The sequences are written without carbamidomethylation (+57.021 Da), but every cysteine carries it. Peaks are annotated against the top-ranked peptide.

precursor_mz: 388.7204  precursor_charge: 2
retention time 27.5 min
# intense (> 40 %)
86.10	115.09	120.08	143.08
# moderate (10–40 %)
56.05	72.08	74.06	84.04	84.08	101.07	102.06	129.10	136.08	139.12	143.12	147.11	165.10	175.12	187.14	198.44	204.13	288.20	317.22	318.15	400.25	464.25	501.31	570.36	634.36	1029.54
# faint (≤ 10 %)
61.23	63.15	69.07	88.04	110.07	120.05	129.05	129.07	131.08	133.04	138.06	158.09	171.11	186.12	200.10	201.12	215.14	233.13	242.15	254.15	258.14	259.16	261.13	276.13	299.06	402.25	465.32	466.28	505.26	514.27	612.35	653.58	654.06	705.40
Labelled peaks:
- a2, 115.09
- immonium L/I, 86.10
- b2, 143.08
- y6, 634.36
- y6-CH4SO, 570.36
- y1-H2O, 129.10
- int(GIM[Oxidation]), 318.15
- y4, 464.25
- immonium K-NH3, 84.08
- y1, 147.11
- y2, 204.13
- y3, 317.22
- y4-CH4SO, 400.25
- b3, 200.10
- y2-H2O, 186.12
- int(AGI), 242.15
- y7, 705.40
Possible identities:
#1 AAGIM[Oxidation]IGK [99%]
Monoisotopic mass: 775.4262 Da; Mass error: +0.0 ppm

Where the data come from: Sample organism: Schistosoma mansoni. Experimental condition: material: esophageal fragment; time: adult, 45 days after mouse infection. The proteins underwent trypsin digestion.